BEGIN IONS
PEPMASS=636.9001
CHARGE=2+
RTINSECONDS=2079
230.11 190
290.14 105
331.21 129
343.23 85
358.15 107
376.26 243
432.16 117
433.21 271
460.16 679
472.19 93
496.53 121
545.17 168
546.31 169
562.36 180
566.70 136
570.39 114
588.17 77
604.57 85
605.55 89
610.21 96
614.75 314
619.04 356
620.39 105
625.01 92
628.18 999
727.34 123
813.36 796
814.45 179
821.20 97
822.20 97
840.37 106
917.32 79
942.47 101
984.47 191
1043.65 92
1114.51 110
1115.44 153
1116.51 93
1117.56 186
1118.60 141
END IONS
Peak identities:
376.26,y1
433.21,y2
546.31,y3
813.36,y6
942.47,y7
331.21,b1
460.16,b2
727.34,b5
840.37,b6
358.15,y1-18
432.16,a2
628.18,parent-18(2+)
814.45,y6+i
Ranked matches:
- (tmt)-TEPGLLGK(tmt) - almost certain
Elemental formula: C52[13C]8H103N11[15N]2O16; Monoisotopic mass: 1271.7855 Da; Matched intensity: 52%; Backbone bonds with an ion: 5 of 7; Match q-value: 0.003; From protein: G protein-regulated inducer of neurite outgrowth 1 (GPRIN1, Q7Z2K8); Location: 313-320; Taxon: Homo sapiens; Observed mass: 1271.786 Da; Order not fixed by the main ion series: P3-L5

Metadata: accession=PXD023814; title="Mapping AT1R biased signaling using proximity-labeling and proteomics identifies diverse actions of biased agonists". Sampled organism(s): Homo sapiens. Experimental condition: material: cells (streptavidin-enriched proximity-labeled proteins); genotype: doxycycline-inducible AT1R-APEX overexpression; extract: biotin-streptavidin enrichment; method: TMT multiplexed labeling, Orbitrap. Proteins were cut into peptides with trypsin. Fragmentation used: CID. MS2 resolution: low (0.5 m/z tolerance).